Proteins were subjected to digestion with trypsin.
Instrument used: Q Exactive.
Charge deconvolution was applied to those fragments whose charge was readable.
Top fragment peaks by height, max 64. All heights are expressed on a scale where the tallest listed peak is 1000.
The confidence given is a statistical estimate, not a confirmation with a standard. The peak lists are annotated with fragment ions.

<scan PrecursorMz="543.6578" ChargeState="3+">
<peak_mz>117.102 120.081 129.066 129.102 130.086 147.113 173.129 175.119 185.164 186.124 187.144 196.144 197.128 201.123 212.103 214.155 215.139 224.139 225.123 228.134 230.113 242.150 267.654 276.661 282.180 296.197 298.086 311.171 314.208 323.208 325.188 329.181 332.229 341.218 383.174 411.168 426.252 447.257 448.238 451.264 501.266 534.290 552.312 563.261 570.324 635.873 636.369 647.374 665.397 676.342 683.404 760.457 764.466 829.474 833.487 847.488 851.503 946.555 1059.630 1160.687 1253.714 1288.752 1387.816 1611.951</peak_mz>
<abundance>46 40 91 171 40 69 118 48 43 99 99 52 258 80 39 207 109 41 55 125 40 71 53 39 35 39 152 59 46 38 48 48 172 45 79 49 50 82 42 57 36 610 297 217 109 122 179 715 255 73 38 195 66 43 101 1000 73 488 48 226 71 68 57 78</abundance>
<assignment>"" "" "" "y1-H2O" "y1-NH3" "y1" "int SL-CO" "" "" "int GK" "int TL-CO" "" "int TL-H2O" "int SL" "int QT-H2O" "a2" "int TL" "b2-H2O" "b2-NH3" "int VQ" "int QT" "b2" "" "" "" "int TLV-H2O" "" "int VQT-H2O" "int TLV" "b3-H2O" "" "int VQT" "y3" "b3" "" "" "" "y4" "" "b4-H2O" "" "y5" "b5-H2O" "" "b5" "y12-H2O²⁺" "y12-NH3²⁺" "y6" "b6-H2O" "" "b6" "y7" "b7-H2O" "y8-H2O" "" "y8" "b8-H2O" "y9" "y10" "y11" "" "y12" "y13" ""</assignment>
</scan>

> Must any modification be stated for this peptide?
No.

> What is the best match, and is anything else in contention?
QIVQTLVSLLSDGKK
Reliability: 99%
Other candidates: none